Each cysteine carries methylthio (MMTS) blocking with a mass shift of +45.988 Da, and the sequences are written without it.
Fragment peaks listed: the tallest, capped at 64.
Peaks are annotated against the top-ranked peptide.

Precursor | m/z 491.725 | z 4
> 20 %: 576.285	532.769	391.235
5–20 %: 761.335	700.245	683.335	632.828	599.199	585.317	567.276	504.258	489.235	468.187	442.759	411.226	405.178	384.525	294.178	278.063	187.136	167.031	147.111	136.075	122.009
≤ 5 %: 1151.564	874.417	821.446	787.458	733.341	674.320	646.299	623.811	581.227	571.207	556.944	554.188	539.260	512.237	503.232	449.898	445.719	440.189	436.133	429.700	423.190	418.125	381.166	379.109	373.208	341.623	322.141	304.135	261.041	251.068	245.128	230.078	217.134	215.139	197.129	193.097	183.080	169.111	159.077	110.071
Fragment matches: [(110.071, "imm. H"), (122.009, "a1"), (136.075, "imm. Y"), (147.111, "y1"), (159.077, "TG internal"), (197.129, "TL-H2O internal"), (215.139, "TL internal"), (217.134, "PF-CO internal"), (245.128, "PF internal"), (278.063, "b2"), (322.141, "TGY internal"), (379.109, "b3"), (384.525, "y11^3+"), (391.235, "y3"), (411.226, "y7^2+"), (418.125, "b4-H2O"), (423.190, "TGYT internal"), (436.133, "b4"), (504.258, "y9^2+"), (532.769, "y10^2+"), (567.276, "y11-H2O^2+"), (576.285, "y11^2+"), (585.317, "y5"), (599.199, "b5"), (632.828, "y12^2+"), (700.245, "b6"), (821.446, "y7"), (1151.564, "y11")]
First choice: CQTGYTLSGGEHVGHPFK
Reliability: high
Modifications: only the fixed ones
Molecular formula: C85H126N24O26S2
Calculated monoisotopic mass: 1962.8717 Da
Source protein: Sushi domain-containing protein (HPBE_LOCUS13571, A0A183FY74)
Protein's organism: Heligmosomoides polygyrus
Cleavage: one end was not made by the enzyme

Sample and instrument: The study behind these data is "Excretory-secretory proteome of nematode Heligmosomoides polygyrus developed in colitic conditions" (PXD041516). Organism of origin: Heligmosomoides polygyrus bakeri. Conditions of this sample: material: excretory-secretory products; time: L4 stage (6 days post infection). Peptides were generated by digestion with trypsin. For these measurements the instrument was LTQ Orbitrap Elite.